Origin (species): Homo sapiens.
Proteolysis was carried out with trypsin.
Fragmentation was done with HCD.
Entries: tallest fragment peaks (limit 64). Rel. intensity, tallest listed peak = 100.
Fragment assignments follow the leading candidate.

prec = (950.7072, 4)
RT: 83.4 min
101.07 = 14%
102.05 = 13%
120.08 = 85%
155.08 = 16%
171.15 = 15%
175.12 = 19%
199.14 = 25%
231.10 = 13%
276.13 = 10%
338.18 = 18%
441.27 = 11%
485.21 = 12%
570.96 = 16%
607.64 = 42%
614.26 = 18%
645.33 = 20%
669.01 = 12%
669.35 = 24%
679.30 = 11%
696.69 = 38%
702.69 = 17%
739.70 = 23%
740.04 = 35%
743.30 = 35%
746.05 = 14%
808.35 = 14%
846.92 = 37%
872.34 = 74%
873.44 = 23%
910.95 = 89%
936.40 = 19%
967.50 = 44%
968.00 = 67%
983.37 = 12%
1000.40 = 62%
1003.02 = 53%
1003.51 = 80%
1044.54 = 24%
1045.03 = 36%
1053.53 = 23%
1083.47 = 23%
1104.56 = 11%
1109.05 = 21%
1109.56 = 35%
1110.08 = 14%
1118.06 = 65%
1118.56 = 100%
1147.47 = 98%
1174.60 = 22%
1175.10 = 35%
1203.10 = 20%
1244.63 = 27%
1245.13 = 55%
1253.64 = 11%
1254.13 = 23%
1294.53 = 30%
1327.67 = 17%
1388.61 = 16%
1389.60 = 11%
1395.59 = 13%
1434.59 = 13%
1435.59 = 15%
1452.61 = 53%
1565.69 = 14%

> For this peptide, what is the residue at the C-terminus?
R = arginine.

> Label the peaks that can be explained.
175.12 = y1 +R, 338.18 = y2 +Y, 485.21 = y3 +M[+15.9949], 614.26 = y4 +E, 743.30 = y5 +E, 872.34 = y6 +E, 1000.40 = y7 +Q, 1147.47 = y8 +F, 1294.53 = y9 +F, 1395.59 = y10 +T, 1452.61 = y11 +G, 1565.69 = y12 +L, 199.14 = b2 +VV, 441.27 = b4 +LE, 846.92 = b15^2+, 910.95 = b16^2+ +Q, 607.64 = b16^3+, 967.50 = b17^2+ +L, 645.33 = b17^3+, 1003.02 = b18^2+ +A, 669.01 = b18^3+, 1053.53 = b19^2+ +T, 702.69 = b19^3+, 1118.06 = b20^2+ +E, 1174.60 = b21^2+ +L, 1203.10 = b22^2+ +G, 1253.64 = b23^2+ +T, 679.30 = y5-64, 808.35 = y6-64, 936.40 = y7-64, 983.37 = y7-17, 1083.47 = y8-64, 1434.59 = y11-18, 1388.61 = y23-17^2+, 1044.54 = b19-18^2+, 1045.03 = b19-17^2+, 1109.05 = b20-18^2+, 1244.63 = b23-18^2+, 1245.13 = b23-17^2+, 171.15 = a2, 231.10 = int(TE), 276.13 = int(FQ), 101.07 = Imm-Q, 102.05 = Imm-E, 120.08 = Imm-F, 669.35 = b18^3+ 13C, 968.00 = b17^2+ 13C, 1003.51 = b18^2+ 13C, 1109.56 = b20-18^2+ 13C, 1118.56 = b20^2+ 13C, 1175.10 = b21^2+ 13C, 1254.13 = b23^2+ 13C, 1435.59 = y11-18 13C

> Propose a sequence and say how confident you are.
VVLEKPFGHDHFSAQQLATELGTFFQEEEM[+15.9949]YR
ID confidence: 99%

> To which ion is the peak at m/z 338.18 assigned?
The ion y2 accounts for m/z 338.18: the last 2 residues (YR), charge 1+.

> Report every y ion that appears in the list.
y1, y2, y3, y4, y5, y6, y7, y8, y9, y10, y11 and y12.